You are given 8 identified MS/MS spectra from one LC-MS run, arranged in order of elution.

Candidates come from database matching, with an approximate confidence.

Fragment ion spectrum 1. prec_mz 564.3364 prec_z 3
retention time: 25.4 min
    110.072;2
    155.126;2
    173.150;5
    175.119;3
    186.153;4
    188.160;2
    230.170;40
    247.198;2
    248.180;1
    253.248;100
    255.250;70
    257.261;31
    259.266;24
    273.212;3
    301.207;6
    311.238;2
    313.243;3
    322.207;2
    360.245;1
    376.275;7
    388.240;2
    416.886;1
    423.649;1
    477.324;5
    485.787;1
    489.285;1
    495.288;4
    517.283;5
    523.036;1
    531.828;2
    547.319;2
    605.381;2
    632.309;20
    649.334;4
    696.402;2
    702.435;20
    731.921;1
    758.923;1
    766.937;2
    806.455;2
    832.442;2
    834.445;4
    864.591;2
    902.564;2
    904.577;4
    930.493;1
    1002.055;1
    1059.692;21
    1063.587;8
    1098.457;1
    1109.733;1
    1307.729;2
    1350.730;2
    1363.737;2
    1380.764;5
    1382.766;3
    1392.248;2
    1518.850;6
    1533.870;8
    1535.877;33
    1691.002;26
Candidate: (+229.16)-ASEDK(+229.16)PQTK(+229.16) 0.99
Precursor error: +0.2 ppm
Bond coverage: 8 of 8
Peak identities: whole tag = 230.170, a1 = 273.212, b1 = 301.207, a2 = 360.245, y1 = 376.275, b2 = 388.240, y2 = 477.324, a3 = 489.285, b5(2+) = 495.288, b3 = 517.283, y3 = 605.381, b4 = 632.309, y4 = 702.435, y5 = 1059.692, p = 1691.002

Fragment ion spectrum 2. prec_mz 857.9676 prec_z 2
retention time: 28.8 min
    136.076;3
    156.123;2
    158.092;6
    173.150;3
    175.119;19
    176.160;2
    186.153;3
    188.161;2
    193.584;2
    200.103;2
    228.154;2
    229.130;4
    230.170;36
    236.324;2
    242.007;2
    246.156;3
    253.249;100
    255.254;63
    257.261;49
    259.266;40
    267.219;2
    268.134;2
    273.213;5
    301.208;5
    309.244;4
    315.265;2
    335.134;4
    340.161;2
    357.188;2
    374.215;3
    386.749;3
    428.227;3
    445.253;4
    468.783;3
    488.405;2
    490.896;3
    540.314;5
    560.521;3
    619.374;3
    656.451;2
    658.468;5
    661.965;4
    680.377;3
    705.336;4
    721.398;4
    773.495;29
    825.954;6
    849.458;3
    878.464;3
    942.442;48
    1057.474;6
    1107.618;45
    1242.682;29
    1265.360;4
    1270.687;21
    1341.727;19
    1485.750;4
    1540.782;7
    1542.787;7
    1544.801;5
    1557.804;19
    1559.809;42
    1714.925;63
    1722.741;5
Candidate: (+229.16)-AK(+229.16)DYGNYAQAR 0.99
Precursor error: +0.1 ppm
Bond coverage: 8 of 10
Peak identities: imm. Y = 136.076, y1-17 = 158.092, y1 = 175.119, y2-17 = 229.130, whole tag = 230.170, y2 = 246.156, a1 = 273.213, b1 = 301.208, int. YGN = 335.134, y3-17 = 357.188, y3 = 374.215, y4-17 = 428.227, y4 = 445.253, b2 = 658.468, y6-17 = 705.336, b3 = 773.495, p-17(2+) = 849.458, y8 = 942.442, y9 = 1057.474, b6 = 1107.618, a7 = 1242.682, b7 = 1270.687, b8 = 1341.727, p = 1714.925

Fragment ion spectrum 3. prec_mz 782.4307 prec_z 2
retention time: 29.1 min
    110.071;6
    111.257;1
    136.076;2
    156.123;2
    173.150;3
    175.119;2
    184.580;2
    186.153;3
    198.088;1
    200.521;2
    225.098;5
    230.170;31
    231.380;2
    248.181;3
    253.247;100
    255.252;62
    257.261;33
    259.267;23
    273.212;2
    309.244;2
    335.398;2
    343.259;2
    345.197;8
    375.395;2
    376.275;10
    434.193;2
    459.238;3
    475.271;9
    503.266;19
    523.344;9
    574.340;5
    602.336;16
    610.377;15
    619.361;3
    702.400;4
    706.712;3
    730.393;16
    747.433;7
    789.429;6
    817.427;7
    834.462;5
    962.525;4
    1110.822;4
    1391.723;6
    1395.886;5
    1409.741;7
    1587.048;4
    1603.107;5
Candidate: (+229.16)-DGTVQSHSFK(+229.16) 0.99
Precursor error: +0.6 ppm
Bond coverage: 8 of 9
Peak identities: imm. H = 110.071, whole tag = 230.170, b1 = 345.197, y1 = 376.275, a3 = 475.271, b3 = 503.266, y2 = 523.344, a4 = 574.340, b4 = 602.336, y3 = 610.377, a5 = 702.400, b5 = 730.393, y4 = 747.433, a6 = 789.429, b6 = 817.427, y5 = 834.462, y6 = 962.525

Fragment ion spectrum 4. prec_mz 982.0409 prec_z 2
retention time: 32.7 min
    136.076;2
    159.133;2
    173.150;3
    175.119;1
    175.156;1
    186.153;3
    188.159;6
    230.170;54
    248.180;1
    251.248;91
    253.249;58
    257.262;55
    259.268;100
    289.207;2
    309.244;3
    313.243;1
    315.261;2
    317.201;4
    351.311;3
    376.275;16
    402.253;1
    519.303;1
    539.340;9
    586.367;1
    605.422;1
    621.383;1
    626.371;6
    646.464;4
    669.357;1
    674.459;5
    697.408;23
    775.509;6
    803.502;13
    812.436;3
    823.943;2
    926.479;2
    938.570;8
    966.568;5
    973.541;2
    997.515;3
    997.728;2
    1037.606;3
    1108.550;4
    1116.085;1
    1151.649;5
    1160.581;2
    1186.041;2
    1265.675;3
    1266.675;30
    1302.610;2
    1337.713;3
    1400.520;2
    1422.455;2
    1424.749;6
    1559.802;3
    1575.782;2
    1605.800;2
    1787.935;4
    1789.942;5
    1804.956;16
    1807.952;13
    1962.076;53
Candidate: (+229.16)-SK(+229.16)EYANDASYK(+229.16) 0.99
Precursor error: +0.3 ppm
Bond coverage: 10 of 10
Peak identities: imm. Y = 136.076, whole tag = 230.170, a1 = 289.207, b1 = 317.201, y1 = 376.275, b5(2+) = 519.303, y2 = 539.340, y3 = 626.371, a2 = 646.464, b8(2+) = 669.357, b2 = 674.459, y4 = 697.408, a3 = 775.509, b3 = 803.502, y5 = 812.436, y10(2+) = 823.943, y6 = 926.479, a4 = 938.570, b4 = 966.568, y7 = 997.515, b5 = 1037.606, b6 = 1151.649, y8 = 1160.581, b7 = 1266.675, b8 = 1337.713, b9 = 1424.749

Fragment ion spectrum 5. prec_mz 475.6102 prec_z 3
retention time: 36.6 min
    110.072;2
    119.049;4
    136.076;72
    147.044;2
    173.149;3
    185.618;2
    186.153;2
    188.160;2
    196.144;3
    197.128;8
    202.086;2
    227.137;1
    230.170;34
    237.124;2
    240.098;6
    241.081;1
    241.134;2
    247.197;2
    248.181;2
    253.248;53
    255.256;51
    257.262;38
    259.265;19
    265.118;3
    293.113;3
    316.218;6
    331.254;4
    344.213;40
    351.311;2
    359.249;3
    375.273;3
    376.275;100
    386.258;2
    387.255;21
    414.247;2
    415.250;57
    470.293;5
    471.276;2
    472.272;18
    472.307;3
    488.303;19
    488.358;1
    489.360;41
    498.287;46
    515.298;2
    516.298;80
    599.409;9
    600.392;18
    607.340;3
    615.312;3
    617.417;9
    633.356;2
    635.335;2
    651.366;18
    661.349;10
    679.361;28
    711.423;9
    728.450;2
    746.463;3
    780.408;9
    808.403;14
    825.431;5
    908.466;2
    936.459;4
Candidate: (+229.16)-NATYEQIK(+229.16) 0.99
Precursor error: +0.8 ppm
Bond coverage: 7 of 7
Peak identities: imm. Y = 136.076, whole tag = 230.170, int. TY-28 = 237.124, int. TY = 265.118, int. YE = 293.113, a1 = 316.218, b1 = 344.213, y1-17 = 359.249, y1 = 376.275, a2 = 387.255, b2 = 415.250, a3 = 488.303, y2 = 489.360, b3-18 = 498.287, b3 = 516.298, y3-18 = 599.409, y3-17 = 600.392, y3 = 617.417, a4 = 651.366, b4-18 = 661.349, b4 = 679.361, y4-18 = 728.450, y4 = 746.463, a5 = 780.408, b5 = 808.403, a6 = 908.466, b6 = 936.459

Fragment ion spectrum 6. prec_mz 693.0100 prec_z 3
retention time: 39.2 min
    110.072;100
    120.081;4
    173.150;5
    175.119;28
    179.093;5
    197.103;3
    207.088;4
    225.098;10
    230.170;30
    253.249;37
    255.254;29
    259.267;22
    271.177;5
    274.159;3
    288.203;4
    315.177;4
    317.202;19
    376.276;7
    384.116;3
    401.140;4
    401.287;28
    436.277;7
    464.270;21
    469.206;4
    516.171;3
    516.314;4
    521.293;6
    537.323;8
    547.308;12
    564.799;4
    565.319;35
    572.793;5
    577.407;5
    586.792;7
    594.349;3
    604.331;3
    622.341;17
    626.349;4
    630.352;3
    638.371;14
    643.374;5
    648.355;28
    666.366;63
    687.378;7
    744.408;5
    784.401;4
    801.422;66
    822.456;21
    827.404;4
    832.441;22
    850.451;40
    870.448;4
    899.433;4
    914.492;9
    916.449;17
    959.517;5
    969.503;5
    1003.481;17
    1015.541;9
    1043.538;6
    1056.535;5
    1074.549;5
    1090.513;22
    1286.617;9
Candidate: (+229.16)-SFTTPSHSSDGGGNDIIR 0.99
Precursor error: +0.3 ppm
Bond coverage: 15 of 17
Peak identities: imm. H = 110.072, imm. F = 120.081, y1 = 175.119, int. SH-28 = 197.103, int. SH-18 = 207.088, int. SH = 225.098, whole tag = 230.170, y2-17 = 271.177, y2 = 288.203, b1 = 317.202, y3 = 401.287, a2 = 436.277, b2 = 464.270, y4 = 516.314, a3 = 537.323, b3-18 = 547.308, b3 = 565.319, y5 = 630.352, a4 = 638.371, b4-18 = 648.355, b4 = 666.366, y6 = 687.378, y8-17 = 784.401, y8 = 801.422, a6 = 822.456, b6-18 = 832.441, b6 = 850.451, y9 = 916.449, b7-18 = 969.503, y10 = 1003.481, b8-18 = 1056.535, b8 = 1074.549, y11 = 1090.513

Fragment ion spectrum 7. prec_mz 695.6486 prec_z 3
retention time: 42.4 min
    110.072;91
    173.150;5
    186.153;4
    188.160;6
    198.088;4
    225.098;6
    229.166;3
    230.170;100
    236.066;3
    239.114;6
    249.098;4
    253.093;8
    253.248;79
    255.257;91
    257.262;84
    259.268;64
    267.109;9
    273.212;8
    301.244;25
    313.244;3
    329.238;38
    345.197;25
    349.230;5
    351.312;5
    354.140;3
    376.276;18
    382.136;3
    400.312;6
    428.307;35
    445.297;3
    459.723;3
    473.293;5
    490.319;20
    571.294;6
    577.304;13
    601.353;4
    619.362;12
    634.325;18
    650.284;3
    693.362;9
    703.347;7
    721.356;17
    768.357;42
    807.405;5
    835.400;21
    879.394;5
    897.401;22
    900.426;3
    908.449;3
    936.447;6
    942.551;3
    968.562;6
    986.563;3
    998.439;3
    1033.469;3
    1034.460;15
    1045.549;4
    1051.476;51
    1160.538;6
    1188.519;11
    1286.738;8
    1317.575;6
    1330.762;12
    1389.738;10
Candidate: [+229.1629]-VVC[+45.9877]GSNTDHEC[+45.9877]ENK[+229.1629] 0.90
Peak identities: imm. H = 110.072, int. DH-28 = 225.098, whole tag = 230.170, int. HE-28 = 239.114, int. HE-18 = 249.098, int. DH = 253.093, int. HE = 267.109, a1 = 301.244, b1 = 329.238, int. TDH = 354.140, y1 = 376.276, int. DHE = 382.136, a2 = 400.312, b2 = 428.307, y2-17 = 473.293, y2 = 490.319, b3 = 577.304, y3-18 = 601.353, y3 = 619.362, b4 = 634.325, b10-18(2+) = 650.284, a5 = 693.362, b5-18 = 703.347, b5 = 721.356, y4 = 768.357, a6 = 807.405, b6 = 835.400, y5-18 = 879.394, y5 = 897.401, a7 = 908.449, b7 = 936.447, b8-18 = 1033.469, y6 = 1034.460, b8 = 1051.476, b10 = 1317.575

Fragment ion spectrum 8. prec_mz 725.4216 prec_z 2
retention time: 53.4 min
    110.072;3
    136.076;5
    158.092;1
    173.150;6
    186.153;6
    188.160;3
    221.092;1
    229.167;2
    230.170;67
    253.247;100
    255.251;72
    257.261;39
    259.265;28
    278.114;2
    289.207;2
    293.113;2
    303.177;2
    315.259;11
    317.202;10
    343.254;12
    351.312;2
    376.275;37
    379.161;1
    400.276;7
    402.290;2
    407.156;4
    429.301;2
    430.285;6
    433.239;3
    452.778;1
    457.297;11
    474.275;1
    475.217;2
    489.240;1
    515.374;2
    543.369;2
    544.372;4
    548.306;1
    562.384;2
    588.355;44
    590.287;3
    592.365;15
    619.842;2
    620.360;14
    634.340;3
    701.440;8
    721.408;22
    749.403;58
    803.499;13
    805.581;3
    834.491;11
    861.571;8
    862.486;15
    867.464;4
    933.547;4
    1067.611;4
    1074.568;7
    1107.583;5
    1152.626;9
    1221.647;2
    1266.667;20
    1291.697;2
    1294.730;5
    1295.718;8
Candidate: (+229.16)-LGGYEIPDK(+229.16) 0.99
Precursor error: +0.4 ppm
Bond coverage: 7 of 8
Peak identities: imm. Y = 136.076, whole tag = 230.170, int. GGY = 278.114, a1 = 315.259, b1 = 343.254, y1 = 376.275, b2 = 400.276, int. GGYE = 407.156, a3 = 429.301, b3 = 457.297, y2-17 = 474.275, y3 = 588.355, a4 = 592.365, b4 = 620.360, y4 = 701.440, a5 = 721.408, b5 = 749.403, a6 = 834.491, b6 = 862.486, b8 = 1074.568, y8 = 1107.583

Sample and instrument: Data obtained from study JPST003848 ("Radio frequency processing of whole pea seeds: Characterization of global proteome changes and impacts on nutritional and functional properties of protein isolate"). Organism: Lathyrus oleraceus subsp. oleraceus. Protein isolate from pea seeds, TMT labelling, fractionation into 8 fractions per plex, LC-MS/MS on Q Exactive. Sample conditions: material: seed protein isolate. Digestion of the proteins employed trypsin. The instrument in this experiment was Q Exactive.